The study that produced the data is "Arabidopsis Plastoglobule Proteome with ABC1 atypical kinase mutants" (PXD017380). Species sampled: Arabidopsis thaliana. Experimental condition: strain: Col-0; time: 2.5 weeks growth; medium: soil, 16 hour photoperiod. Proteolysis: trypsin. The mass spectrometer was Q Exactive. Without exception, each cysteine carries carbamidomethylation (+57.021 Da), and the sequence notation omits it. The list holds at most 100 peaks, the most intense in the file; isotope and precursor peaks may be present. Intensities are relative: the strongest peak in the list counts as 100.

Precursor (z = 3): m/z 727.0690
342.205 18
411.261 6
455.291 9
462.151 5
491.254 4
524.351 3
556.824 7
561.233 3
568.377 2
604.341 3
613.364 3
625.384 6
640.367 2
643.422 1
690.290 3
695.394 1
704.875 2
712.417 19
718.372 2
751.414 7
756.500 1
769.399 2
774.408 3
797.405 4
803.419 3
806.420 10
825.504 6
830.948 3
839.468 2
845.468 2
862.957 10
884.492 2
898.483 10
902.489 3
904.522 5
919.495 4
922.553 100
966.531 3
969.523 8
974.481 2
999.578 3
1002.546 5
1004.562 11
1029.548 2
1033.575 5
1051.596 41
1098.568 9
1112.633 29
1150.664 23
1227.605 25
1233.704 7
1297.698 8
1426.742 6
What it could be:
1. LDILINAEM[Oxidation]VEPLSTIVHR	confident
Elemental formula: C96H163N25O30S | Matched intensity: 61% | Bonds covered: 11 of 18 | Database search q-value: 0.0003 | From protein: Translation factor GUF1 homolog, chloroplastic (At5g08650, Q9FNM5) | Position in protein: 565-583 | Taxon: Arabidopsis thaliana | Measured neutral mass: 2178.185 Da
Marked peaks: y5 625.384, y6 712.417, y7 825.504, y8 922.553, y9 1051.596, y10 1150.664, y11 1297.698, y12 1426.742, y14²⁺ 806.420, y15²⁺ 862.957, y16²⁺ 919.495, b3 342.205, b4 455.291, b5 568.377, b9 1029.548, y6-NH3 695.394, y9-H2O 1033.575, y11-CH4SO 1233.704, y12-H2O²⁺ 704.875, y14-H2O²⁺ 797.405